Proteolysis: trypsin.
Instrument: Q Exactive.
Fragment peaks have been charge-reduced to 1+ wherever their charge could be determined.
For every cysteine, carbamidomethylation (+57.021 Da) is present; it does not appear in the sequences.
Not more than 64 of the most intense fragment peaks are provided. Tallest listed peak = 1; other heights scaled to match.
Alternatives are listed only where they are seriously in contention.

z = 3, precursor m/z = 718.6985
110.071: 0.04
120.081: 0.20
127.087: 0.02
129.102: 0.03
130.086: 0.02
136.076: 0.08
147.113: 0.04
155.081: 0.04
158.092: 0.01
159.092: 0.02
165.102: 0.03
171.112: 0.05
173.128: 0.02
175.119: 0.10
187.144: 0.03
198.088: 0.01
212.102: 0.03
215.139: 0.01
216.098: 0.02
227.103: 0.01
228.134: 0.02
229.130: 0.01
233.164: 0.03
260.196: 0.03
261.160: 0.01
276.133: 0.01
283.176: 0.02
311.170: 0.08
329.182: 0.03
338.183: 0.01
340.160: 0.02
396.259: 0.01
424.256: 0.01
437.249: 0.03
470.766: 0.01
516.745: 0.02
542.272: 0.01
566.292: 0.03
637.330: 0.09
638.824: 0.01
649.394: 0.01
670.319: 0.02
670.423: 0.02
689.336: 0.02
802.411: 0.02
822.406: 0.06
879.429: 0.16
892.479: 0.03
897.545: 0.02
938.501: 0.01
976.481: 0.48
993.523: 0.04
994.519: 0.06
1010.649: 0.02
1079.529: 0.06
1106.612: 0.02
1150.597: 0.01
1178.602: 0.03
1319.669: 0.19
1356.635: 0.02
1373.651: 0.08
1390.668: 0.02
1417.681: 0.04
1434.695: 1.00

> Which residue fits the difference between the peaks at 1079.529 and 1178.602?
The residue mass of valine (V) is 99.068, which matches the gap of 99.073.

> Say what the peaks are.
976.48 (y9), 120.08 (imm. F), 879.43 (y8), 175.12 (y1), 637.33 (y5), 136.08 (imm. Y), 311.17 (internal-GGVP), 1079.53 (b10), 822.41 (y7), 110.07 (imm. H), 1178.60 (b11), 233.16 (a2), 437.25 (y3), 212.10 (internal-PGG), 566.29 (y4), 340.16 (internal-PGGQ), 689.34 (b6), 1150.60 (a11), 158.09 (y1-NH3), 338.18 (internal-SHL), 261.16 (b2)

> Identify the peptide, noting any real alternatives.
{"LFGFSHLYGGVPGGQAEYVR": 0.99}